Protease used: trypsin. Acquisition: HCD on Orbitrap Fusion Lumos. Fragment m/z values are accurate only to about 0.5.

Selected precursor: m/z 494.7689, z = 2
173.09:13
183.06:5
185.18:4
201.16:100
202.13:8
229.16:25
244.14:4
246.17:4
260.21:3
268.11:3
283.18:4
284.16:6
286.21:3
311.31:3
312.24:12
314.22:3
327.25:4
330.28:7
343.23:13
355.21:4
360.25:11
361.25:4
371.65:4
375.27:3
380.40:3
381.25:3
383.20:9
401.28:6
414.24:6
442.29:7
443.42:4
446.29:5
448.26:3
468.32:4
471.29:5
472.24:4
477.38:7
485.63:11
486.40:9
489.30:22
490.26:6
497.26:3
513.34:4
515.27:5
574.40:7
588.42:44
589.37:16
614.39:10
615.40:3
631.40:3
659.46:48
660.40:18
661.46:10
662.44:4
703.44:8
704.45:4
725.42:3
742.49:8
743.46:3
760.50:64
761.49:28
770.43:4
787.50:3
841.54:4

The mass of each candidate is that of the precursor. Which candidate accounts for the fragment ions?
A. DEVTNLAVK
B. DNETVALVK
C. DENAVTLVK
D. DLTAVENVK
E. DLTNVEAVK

Choice D (DLTAVENVK).

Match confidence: confident, 99%
Peak assignments: 201.16 (a2); 760.50 (y7); 659.46 (y6); 588.42 (y5); 761.49 (y7 isotope); 229.16 (b2); 489.30 (y4); 660.40 (y6 isotope); 589.37 (y5 isotope); 343.23 (y3-NH3); 312.24 (b3-H2O); 360.25 (y3); 383.20 (b4-H2O); 742.49 (y7-H2O); 330.28 (b3); 490.26 (y4 isotope); 401.28 (b4); 471.29 (y4-H2O); 246.17 (y2); 361.25 (y3 isotope); 725.42 (b7-H2O)